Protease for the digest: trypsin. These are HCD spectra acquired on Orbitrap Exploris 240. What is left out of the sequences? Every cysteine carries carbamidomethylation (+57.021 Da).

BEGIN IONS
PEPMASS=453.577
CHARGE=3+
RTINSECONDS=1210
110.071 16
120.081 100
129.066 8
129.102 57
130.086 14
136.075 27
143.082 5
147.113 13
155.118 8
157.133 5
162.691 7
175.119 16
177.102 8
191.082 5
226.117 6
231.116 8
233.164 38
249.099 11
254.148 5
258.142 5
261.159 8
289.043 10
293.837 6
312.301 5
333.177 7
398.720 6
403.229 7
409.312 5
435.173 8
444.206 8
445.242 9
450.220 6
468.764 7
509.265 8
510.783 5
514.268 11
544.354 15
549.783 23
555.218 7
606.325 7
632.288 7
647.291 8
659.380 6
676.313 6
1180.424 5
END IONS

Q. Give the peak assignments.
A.
y1	147.113
y4	544.354
y5	659.380
y6(2+)	398.720
y9(2+)	514.268
y10(2+)	549.783
y11(2+)	606.325
b2	261.159
y1-H2O	129.102
y1-NH3	130.086
a2	233.164
imm. H	110.071
imm. F	120.081

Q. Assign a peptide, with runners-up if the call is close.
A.
#1 FLASSGHDQRLK, high

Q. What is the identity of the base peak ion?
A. The peak at m/z 120.081 is the ion imm. F, which here means the immonium ion of phenylalanine.

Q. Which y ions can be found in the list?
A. y1, y4, y5, y6, y9, y10 and y11.